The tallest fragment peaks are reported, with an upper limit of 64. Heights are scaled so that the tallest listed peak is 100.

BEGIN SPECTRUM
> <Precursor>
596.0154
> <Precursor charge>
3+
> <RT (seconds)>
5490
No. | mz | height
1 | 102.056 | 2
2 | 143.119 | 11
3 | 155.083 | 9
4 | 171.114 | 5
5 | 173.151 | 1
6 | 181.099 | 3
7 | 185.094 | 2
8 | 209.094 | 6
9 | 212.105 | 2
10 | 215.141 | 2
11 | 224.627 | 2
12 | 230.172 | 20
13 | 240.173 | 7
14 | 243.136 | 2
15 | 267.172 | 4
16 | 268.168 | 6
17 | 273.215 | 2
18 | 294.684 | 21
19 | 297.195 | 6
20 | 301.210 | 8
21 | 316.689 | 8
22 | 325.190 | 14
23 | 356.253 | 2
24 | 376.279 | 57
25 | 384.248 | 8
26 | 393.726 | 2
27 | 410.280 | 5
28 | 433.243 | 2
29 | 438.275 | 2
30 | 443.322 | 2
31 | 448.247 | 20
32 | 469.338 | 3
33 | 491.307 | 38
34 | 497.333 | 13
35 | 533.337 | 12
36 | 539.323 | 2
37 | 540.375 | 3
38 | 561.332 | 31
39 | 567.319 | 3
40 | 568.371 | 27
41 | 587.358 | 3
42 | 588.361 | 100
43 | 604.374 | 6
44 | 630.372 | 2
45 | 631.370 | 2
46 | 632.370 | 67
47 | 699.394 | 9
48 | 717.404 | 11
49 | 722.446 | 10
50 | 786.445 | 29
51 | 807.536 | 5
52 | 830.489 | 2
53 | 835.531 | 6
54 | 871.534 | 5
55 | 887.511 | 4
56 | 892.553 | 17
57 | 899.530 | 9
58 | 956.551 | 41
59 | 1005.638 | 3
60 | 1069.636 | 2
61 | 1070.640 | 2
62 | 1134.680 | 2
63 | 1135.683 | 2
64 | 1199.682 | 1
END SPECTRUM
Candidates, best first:
* (+229.16)-AM(+15.99)IAPGLGLEPDK(+229.16): very high
Molecular formula: C74[13C]8H138N16[15N]2O23S
Calculated mass: 1785.0112 Da
Explained intensity: 89%
Source protein: Aldehyde oxidase and xanthine dehydrogenase molybdopterin binding (Dhaf_3146, B8G1B6)
Location: 398-410
Measured neutral mass: 1785.024 Da
Termini: one end was not made by the enzyme
Residues the ladder does not order: P5-G6
Peak identities: 588.361 -> y3; 632.370 -> b4; 376.279 -> y1; 956.551 -> b8; 491.307 -> y2; 561.332 -> b3; 786.445 -> b6; 568.371 -> b4-CH4SO; 294.684 -> y3^2; 448.247 -> b2; 230.172 -> cleaved tag; 892.553 -> b8-CH4SO; 325.190 -> int. PGLG; 497.333 -> b3-CH4SO; 533.337 -> a3; 143.119 -> int. GL-CO; 717.404 -> y4; 722.446 -> b6-CH4SO; 155.083 -> int. PG; 899.530 -> b7; 699.394 -> y4-H2O; 384.248 -> b2-CH4SO; 301.210 -> b1; 604.374 -> a4; 835.531 -> b7-CH4SO; 268.168 -> int. PGL; 171.114 -> int. GL; 871.534 -> a7; 887.511 -> y6; 567.319 -> int. PGLGLE; 1005.638 -> b9-CH4SO; 1070.640 -> b9 isotope; 1069.636 -> b9; 1135.683 -> b10-CH4SO isotope; 243.136 -> int. LE; 102.056 -> immonium E; 438.275 -> int. PGLGL; 273.215 -> a1; 1134.680 -> b10-CH4SO; 215.141 -> int. LE-CO; 830.489 -> y5

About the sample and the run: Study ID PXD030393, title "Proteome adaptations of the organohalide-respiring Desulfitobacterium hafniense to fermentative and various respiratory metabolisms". Sample source (organism): Desulfitobacterium hafniense DCB-2. Sample conditions: strain: DCB-2; material: cells; extract: OFF-Gel peptide fraction; fraction: 02. Enzyme: trypsin. Acquisition details: instrument Orbitrap Fusion Lumos, fragmentation HCD.